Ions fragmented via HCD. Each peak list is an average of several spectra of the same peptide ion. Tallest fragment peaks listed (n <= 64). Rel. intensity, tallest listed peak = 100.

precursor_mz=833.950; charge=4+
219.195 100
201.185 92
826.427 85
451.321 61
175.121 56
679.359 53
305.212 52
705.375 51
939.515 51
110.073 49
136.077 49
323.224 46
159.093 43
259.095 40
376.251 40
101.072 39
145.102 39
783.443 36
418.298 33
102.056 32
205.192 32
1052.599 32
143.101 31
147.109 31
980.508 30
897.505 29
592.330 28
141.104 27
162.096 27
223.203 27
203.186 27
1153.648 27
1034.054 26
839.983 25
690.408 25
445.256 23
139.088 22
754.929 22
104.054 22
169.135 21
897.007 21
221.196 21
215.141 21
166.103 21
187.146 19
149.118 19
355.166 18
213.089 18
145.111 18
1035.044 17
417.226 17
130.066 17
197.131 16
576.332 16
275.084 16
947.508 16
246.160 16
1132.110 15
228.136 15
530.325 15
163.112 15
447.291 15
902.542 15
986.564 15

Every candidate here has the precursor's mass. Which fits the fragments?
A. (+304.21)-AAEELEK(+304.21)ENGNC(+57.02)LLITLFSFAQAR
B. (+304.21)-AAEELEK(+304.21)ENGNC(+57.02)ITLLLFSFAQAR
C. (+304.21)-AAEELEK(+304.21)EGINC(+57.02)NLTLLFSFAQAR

Candidate C: (+304.21)-AAEELEK(+304.21)EGINC(+57.02)NLTLLFSFAQAR. Count of matched b and y ions: 17 for A, 17 for B and 20 for C.

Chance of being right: 99%
Explained peaks:
m/z 175.121: y1 +R
m/z 246.160: y2 +A
m/z 445.256: y4 +AQ
m/z 592.330: y5 +F
m/z 679.359: y6 +S
m/z 826.427: y7 +F
m/z 939.515: y8 +L
m/z 1052.599: y9 +L
m/z 1153.648: y10 +T
m/z 376.251: b1 +(+304.21)-A
m/z 447.291: b2 +A
m/z 576.332: b3 +E
m/z 705.375: b4 +E
m/z 947.508: b6 +LE
m/z 690.408: b7^2 +K(+304.21)
m/z 754.929: b8^2 +E
m/z 783.443: b9^2 +G
m/z 839.983: b10^2 +I
m/z 897.007: b11^2 +N
m/z 1034.054: b13^2 +C(+57.02)N
m/z 1132.110: b15-H2O^2
m/z 101.072: Q immonium
m/z 102.056: E immonium
m/z 305.212: intact tag
m/z 897.505: b11^2+i